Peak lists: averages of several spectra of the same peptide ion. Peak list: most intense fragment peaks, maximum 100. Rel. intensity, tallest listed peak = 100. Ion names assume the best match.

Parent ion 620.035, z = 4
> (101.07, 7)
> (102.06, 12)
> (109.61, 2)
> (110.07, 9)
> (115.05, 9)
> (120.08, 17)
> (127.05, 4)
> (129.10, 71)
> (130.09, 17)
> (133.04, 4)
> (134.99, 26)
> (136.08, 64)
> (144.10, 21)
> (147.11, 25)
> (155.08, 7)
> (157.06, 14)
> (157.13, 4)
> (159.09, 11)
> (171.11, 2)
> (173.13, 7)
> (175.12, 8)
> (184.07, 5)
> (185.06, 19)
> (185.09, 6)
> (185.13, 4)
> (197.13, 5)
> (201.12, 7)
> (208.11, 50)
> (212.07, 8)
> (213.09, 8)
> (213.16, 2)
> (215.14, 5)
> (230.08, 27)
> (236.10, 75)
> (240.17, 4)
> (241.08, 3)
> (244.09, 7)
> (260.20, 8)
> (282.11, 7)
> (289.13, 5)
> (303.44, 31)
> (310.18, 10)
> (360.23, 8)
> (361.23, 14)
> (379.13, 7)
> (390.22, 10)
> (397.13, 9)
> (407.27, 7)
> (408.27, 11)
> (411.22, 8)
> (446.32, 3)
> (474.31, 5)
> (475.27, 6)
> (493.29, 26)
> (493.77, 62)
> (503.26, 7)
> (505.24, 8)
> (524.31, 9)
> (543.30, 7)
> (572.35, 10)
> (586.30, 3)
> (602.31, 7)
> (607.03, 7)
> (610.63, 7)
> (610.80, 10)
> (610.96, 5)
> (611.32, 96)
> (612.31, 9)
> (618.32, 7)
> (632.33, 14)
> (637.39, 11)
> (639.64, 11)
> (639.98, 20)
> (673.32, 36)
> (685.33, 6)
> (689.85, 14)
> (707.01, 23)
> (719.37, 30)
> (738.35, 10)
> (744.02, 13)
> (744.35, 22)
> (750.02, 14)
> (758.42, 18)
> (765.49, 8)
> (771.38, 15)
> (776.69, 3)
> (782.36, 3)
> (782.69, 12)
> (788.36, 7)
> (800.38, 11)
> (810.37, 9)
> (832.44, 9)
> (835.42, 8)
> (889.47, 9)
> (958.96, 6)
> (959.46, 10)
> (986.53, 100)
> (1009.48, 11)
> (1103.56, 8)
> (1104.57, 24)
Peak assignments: 129.10 -> y1-H2O; 136.08 -> imm. Y; 673.32 -> y16(3+); 230.08 -> b2; 493.29 -> y8(2+); 147.11 -> y1; 707.01 -> y17(3+); 639.98 -> y15(3+) isotope; 130.09 -> y1-NH3; 771.38 -> y12(2+); 750.02 -> y18(3+); 689.85 -> y11(2+); 632.33 -> y10(2+); 102.06 -> imm. E; 1009.48 -> y16(2+); 639.64 -> y15(3+); 637.39 -> y5; 310.18 -> y2; 959.46 -> y15(2+) isotope; 524.31 -> y4; 411.22 -> y3; 212.07 -> b2-H2O; 765.49 -> y6; 835.42 -> y13(2+); 610.63 -> y14(3+); 788.36 -> y19(3+); 958.96 -> y15(2+); 610.96 -> y14(3+) isotope; 133.04 -> imm. C(cam)
Suggested sequence: NN[Deamidated]ETTSC[Carbamidomethyl]KYDYDGYKILTYK
Assignment confidence: 0.55
Other candidates: N[Deamidated]NETTSC[Carbamidomethyl]KYDYDGYKILTYK (prob. 0.40)
Organism: Escherichia coli

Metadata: Sample organism: Escherichia coli. Fragmentation was carried out by HCD.